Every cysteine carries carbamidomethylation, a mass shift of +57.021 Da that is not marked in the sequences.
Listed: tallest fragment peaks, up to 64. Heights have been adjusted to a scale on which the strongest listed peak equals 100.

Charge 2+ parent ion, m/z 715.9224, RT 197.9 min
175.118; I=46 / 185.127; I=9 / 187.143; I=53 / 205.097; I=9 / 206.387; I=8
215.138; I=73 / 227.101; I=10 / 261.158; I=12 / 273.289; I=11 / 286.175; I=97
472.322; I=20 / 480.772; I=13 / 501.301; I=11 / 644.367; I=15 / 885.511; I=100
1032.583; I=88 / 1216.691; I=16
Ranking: {"TLALFGALGDLALR": "99%"}
Theoretical neutral mass: 1429.8293 Da
Matched intensity: 91%
Bonds covered: 7 of 13
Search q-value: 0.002
From protein: Glucose-6-phosphate 1-dehydrogenase (zwf, O68282)
Position in protein: 10-23
Species: Pseudomonas aeruginosa
Specificity: one end was not made by the enzyme
Order taken from the database: T1-L2, G6-L8, G9-D10, L11-L13
Peak identities: y9 = 885.511, b3 = 286.175, y10 = 1032.583, b2 = 215.138, a2 = 187.143, y1 = 175.118, y4 = 472.322, y12 = 1216.691, y6 = 644.367, int(LF) = 261.158, int(LA) = 185.127, int(FG) = 205.097

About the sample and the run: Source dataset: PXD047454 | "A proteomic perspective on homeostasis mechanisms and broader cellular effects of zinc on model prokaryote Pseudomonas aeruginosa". The sample was sourced from Pseudomonas aeruginosa PAO1. Conditions of this sample: material: cells; medium: M9 minimal medium; time: 16 h (mid-log phase). Proteins were subjected to digestion with trypsin. MS instrument: Q Exactive.